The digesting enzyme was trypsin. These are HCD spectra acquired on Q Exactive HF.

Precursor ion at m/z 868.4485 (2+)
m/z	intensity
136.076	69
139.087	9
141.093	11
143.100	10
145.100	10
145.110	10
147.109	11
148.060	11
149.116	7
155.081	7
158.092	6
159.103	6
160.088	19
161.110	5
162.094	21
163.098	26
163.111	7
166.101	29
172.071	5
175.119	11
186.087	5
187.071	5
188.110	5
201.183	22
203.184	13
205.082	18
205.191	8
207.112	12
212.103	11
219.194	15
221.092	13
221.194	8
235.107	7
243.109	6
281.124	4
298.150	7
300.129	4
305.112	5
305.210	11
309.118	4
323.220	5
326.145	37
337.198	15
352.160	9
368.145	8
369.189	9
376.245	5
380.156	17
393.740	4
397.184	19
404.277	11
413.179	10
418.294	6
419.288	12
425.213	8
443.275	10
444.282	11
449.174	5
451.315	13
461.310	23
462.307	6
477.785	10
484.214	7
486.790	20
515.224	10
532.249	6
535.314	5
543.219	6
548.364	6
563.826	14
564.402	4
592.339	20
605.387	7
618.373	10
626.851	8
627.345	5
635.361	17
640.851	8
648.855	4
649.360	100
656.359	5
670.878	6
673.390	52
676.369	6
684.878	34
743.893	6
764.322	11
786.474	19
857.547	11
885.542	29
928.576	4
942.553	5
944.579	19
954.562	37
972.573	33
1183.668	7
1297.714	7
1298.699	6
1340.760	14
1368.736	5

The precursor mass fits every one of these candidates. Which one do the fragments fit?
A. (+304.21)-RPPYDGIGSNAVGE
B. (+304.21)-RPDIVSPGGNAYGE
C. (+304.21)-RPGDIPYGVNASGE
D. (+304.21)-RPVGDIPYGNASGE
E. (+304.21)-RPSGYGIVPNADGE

Answer: B ((+304.21)-RPDIVSPGGNAYGE).

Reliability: very high
Labelled peaks:
y1 +E: 148.060
y2 +G: 205.082
y3 +Y: 368.145
y8: 764.322
b1 +(+304.21)-R: 461.310
b3 +PD: 673.390
b4 +I: 786.474
b5 +V: 885.542
b6 +S: 972.573
b7++ +P: 535.314
b8++ +G: 563.826
b9 +G: 1183.668
b9++: 592.339
b10 +N: 1297.714
b10++: 649.360
b11 +A: 1368.736
b11++: 684.878
y2-H2O: 187.071
b3-NH3: 656.359
b6-H2O: 954.562
b10-NH3++: 640.851
b11-NH3++: 676.369
a5: 857.547
a6: 944.579
a11: 1340.760
int. PG: 155.081
int. NA-CO: 158.092
int. GN: 172.071
int. NA: 186.087
int. AY-CO: 207.112
int. PGG: 212.103
int. YG: 221.092
int. AY: 235.107
int. GNA: 243.109
int. GGNA: 300.129
int. PGGN: 326.145
int. PGGNA: 397.184
immonium Y: 136.076
whole tag: 305.210